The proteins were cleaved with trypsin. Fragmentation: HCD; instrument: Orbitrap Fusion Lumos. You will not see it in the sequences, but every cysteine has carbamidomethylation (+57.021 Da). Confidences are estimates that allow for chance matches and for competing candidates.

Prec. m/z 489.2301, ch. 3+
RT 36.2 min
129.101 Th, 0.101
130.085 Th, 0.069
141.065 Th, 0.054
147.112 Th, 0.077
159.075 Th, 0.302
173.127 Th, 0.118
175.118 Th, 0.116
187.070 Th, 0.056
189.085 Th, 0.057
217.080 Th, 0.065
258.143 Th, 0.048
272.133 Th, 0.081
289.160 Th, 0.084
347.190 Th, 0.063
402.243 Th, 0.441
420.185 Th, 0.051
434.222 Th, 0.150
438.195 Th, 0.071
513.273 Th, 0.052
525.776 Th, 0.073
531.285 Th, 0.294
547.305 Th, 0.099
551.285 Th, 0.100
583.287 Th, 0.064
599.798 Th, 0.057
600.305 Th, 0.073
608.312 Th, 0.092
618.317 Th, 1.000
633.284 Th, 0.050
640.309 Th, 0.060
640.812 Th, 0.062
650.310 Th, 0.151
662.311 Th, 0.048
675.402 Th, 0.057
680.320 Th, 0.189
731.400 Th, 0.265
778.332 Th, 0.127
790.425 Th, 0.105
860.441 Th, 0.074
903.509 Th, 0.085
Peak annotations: 147.112 -> y1 +K, 347.190 -> y3 +AE, 434.222 -> y4 +S, 547.305 -> y5 +L, 675.402 -> y6 +K, 790.425 -> y7 +D, 903.509 -> y8 +L, 525.776 -> y9(2+) +M[Oxidation], 583.287 -> y10(2+) +D, 640.309 -> y11(2+) +N, 187.070 -> b2 +DA, 129.101 -> y1-H2O, 130.085 -> y1-NH3, 258.143 -> y2-H2O, 551.285 -> y10-CH4SO(2+), 608.312 -> y11-CH4SO(2+), 159.075 -> a2, 640.812 -> y11(2+) iso1
Top candidate: DANDM[Oxidation]LDKLSAEK (99%)
Mods: oxidation on M5
Bonds covered: 10 of 12
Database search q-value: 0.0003
Measured neutral mass: 1464.668 Da
Residues whose order the peaks leave open: D1-A2, A11-E12